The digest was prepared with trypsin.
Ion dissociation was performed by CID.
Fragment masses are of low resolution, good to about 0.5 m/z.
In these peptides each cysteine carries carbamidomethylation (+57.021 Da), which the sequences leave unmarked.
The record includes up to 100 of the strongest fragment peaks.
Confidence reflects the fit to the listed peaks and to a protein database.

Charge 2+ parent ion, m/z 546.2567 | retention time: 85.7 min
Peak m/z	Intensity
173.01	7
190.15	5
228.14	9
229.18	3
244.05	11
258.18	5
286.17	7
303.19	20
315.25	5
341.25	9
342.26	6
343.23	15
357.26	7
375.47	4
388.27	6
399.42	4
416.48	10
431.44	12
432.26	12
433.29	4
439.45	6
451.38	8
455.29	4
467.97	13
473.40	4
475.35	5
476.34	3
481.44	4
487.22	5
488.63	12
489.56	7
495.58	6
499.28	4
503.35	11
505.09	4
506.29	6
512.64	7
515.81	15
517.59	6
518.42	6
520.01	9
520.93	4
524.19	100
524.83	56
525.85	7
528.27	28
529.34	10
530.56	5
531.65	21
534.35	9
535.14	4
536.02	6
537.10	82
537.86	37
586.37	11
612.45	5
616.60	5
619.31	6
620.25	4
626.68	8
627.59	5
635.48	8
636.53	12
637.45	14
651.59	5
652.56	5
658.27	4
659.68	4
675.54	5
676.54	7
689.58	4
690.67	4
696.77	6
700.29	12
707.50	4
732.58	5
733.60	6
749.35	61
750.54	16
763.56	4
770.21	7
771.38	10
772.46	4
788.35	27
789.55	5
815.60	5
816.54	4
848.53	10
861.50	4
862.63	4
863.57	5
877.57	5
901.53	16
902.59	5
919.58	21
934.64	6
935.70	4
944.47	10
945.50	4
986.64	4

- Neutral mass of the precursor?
  Neutral mass = 2 × (m/z − 1.00728) = 1090.499 Da.

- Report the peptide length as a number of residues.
  The peptide is 8 residues long.

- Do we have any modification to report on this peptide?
  Yes, carbamylation on the N-terminus.

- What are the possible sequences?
    (+43.01)-EAVYFYEK [high]

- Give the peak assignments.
  b1 = 173.01, b2 = 244.05, y2-H2O = 258.18, a3 = 315.25, b3 = 343.23, b4 = 506.29, parent-H2O++ = 537.10, y4 = 586.37, b5-H2O = 635.48, y5 = 749.35, y5 M+1 = 750.54, y6 = 848.53, y7-H2O = 901.53, y7 = 919.58